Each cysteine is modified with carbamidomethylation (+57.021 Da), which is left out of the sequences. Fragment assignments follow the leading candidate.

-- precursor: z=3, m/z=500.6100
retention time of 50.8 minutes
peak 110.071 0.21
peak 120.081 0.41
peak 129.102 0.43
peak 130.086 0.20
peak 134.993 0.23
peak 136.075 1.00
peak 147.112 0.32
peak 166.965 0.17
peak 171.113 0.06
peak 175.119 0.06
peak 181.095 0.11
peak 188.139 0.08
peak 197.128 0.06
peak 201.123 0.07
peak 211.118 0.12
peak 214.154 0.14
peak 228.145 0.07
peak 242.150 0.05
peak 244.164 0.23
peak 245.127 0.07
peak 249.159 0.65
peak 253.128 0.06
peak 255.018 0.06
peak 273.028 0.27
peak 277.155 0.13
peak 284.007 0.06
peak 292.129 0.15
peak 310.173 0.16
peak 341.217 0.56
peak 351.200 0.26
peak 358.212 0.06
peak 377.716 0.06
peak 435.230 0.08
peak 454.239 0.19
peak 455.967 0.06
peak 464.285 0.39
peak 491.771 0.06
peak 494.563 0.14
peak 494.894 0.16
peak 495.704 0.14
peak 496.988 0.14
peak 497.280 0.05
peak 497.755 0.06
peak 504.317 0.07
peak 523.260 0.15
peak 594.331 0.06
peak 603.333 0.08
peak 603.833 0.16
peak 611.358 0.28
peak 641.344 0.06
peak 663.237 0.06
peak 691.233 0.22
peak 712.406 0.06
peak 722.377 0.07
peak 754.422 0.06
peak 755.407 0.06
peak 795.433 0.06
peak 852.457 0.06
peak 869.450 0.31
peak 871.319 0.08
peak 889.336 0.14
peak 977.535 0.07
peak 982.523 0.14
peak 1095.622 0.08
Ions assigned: 136.08: imm Y | 249.16: a2 | 341.22: y3 | 129.10: y1-H2O | 147.11: y1 | 869.45: y7 | 244.16: y2 | 110.07: imm H | 130.09: y1-NH3 | 603.83: y10-NH3^2+ | 292.13: int YQ | 982.52: y8 | 214.15: int QL-CO | 277.16: b2 | 435.23: y7^2+ | 1095.62: y9 | 491.77: y8^2+ | 754.42: y6 | 377.72: y6^2+ | 171.11: y3^2+ | 641.34: y5 | 242.15: int QL
Leading candidate: LYQLLN(+0.98)LHYPPK
Probability correct: 0.90
Lower-ranked matches: none close
Modified residues: deamidation on N6
Monoisotopic mass: 1498.8184 Da
Error: -6.8 ppm
Protein: Pescadillo homolog (PES1, O00541)
Neutral mass: 1498.808 Da
Residues whose order the peaks leave open: L1-Y2, H8-Y9

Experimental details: Species sampled: Homo sapiens. Protease used: trypsin. The experiment used HCD for fragmentation.